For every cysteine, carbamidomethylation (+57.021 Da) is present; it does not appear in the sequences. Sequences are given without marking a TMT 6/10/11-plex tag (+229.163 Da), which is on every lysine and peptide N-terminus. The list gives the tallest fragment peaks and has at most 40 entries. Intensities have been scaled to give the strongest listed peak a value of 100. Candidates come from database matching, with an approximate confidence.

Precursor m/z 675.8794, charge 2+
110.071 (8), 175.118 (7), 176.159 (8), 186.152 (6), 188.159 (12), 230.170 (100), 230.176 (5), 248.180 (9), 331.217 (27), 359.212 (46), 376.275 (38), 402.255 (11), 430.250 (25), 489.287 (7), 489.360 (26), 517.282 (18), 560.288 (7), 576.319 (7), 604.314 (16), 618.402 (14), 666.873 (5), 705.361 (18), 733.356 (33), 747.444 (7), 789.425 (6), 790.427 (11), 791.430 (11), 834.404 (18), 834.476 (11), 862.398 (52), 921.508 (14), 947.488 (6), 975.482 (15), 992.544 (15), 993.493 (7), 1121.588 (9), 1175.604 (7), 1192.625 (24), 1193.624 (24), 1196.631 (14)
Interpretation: EASSEELK, likely / EASSEEIK, unlikely
Neutral mass: 1349.744 Da
Fragment assignments under the best match: 230.17: tag ion, 331.22: a1, 359.21: b1, 376.28: y1, 402.26: a2, 430.25: b2, 489.29: a3, 489.36: y2, 517.28: b3, 576.32: a4, 604.31: b4, 618.40: y3, 666.87: precursor-H2O(2+), 705.36: a5, 733.36: b5, 747.44: y4, 834.40: a6, 834.48: y5, 862.40: b6, 921.51: y6, 947.49: a7, 975.48: b7, 992.54: y7

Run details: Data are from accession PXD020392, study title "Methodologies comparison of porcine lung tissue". Sampled organism(s): Sus scrofa domesticus. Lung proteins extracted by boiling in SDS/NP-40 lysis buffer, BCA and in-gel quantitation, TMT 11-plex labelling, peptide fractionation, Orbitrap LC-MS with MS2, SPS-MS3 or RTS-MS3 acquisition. The sample: material: lung tissue; tmt mix: control and hydrogen sulfide inhalation lung samples; fraction: fraction 4. Digestion was done with trypsin. Spectra were recorded on Orbitrap Fusion Lumos using HCD fragmentation.